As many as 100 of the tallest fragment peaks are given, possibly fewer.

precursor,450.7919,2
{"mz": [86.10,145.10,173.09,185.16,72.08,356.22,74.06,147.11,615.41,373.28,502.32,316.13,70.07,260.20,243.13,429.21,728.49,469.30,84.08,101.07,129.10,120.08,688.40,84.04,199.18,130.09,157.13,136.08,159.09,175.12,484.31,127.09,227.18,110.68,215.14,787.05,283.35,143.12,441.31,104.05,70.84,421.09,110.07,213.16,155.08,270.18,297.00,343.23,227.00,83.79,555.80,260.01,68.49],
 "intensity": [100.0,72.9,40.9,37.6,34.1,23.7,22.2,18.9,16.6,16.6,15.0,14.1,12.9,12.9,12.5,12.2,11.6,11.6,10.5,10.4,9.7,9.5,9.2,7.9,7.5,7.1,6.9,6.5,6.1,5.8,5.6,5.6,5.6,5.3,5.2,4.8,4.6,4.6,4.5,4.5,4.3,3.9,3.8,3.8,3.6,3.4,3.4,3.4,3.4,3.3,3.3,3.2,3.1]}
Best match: TALLELLK
Reliability: firm, 99%
Error: +0.1 ppm
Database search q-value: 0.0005
Organism: Dicentrarchus labrax
Matched peaks: a1 (74.06), imm. E-H2O (84.04), imm. K-NH3 (84.08), imm. L/I (86.10), y1-H2O (129.10), y1-NH3 (130.09), a2 (145.10), y1 (147.11), b2-H2O (155.08), b2 (173.09), internal-LL-CO (199.18), internal-LE-CO (215.14), internal-LL (227.18), internal-LE (243.13), y2 (260.20), internal-LLE (356.22), y3 (373.28), internal-LLEL (469.30), y4-H2O (484.31), y4 (502.32), y5 (615.41), y6 (728.49)

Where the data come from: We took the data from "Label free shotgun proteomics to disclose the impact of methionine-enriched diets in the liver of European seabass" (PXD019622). The specimen is from Dicentrarchus labrax. Experimental condition: material: liver; time: 85 days of feeding. The peptides come from proteins digested with trypsin. Mass spectrometer used: Q Exactive.